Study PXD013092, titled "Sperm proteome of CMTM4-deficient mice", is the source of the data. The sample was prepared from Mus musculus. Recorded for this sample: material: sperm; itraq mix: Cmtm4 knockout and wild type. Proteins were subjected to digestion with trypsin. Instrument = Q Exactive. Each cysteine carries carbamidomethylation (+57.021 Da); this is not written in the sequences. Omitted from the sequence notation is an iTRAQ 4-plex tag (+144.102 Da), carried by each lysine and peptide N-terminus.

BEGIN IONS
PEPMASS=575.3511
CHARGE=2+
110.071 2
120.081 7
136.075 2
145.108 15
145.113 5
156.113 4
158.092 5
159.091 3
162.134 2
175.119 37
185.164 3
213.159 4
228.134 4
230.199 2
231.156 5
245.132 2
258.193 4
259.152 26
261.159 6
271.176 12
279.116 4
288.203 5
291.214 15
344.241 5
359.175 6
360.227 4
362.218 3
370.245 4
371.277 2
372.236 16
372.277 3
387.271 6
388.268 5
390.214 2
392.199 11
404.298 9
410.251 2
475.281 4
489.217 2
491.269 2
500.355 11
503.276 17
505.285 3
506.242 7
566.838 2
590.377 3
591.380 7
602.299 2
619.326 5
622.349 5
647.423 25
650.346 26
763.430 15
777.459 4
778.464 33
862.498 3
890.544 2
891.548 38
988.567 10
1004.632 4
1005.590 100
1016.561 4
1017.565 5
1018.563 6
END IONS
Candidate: NLMFLVLR
Confidence: 99%
Modified residues: only the fixed ones
Molecular formula: C51[13C]3H92N13[15N]O11S
Backbone bonds with an ion: 7 of 7
Species: Mus musculus
Measured neutral mass: 1148.688 Da
Ions assigned: y1 = 175.119, y2 = 288.203, y3 = 387.271, y4 = 500.355, y5 = 647.423, y6 = 778.464, y7 = 891.548, b1 = 259.152, b2 = 372.236, b3 = 503.276, b4 = 650.346, b5 = 763.430, b6 = 862.498, y1-NH3 = 158.092, y2-NH3 = 271.176, y3-NH3 = 370.245, a1 = 231.156, a2 = 344.241, a3 = 475.281, a4 = 622.349, prec-NH3++ = 566.838, internal LV-CO = 185.164, internal LV = 213.159, internal LM = 245.132, internal FL = 261.159, internal MF = 279.116, internal FLV = 360.227, internal LMF = 392.199, internal MFLV = 491.269, internal LMFL = 505.285, Imm-F = 120.081, intact tag = 145.108